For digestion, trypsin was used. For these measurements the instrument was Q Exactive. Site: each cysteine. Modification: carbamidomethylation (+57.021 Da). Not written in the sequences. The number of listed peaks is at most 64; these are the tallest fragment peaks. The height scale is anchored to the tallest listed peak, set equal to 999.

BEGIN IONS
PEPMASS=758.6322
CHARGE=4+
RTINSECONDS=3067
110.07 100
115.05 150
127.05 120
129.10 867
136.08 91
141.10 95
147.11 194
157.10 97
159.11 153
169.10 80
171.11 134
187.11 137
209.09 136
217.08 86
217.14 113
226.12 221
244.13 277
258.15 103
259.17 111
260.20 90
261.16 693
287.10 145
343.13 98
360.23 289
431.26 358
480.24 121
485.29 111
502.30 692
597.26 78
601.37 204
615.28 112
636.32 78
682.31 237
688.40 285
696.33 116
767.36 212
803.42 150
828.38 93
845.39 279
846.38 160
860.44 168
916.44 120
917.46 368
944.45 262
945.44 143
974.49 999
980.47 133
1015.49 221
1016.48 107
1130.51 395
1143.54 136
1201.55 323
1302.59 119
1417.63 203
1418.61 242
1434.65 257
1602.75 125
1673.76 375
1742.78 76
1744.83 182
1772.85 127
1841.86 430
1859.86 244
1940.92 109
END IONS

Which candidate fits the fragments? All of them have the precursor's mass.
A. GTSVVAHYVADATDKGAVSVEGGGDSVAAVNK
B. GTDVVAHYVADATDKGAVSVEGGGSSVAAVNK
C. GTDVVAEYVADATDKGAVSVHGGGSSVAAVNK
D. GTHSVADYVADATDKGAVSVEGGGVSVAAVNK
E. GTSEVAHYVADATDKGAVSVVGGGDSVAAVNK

Answer: E

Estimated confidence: almost certain, 99%
Marked peaks:
110.07: immonium H
115.05: internal GG
129.10: y1-H2O
136.08: immonium Y
147.11: y1
157.10: internal VG
159.11: internal VS-CO
169.10: internal VS-H2O
171.11: internal VA
187.11: internal VS
217.08: internal SE
244.13: y2-NH3
258.15: internal AVS
261.16: y2
287.10: internal GGGD
360.23: y3
431.26: y4
502.30: y5
601.37: y6
682.31: b7
688.40: y7
803.42: y8
828.38: b17-H2O 2+
845.39: b8
860.44: y9
917.46: y10
944.45: b9
974.49: y11
1015.49: b10
1130.51: b11
1201.55: b12
1302.59: b13
1417.63: b14
1602.75: b16
1673.76: b17
1772.85: b18
1841.86: b19-H2O
1859.86: b19
1940.92: b20-H2O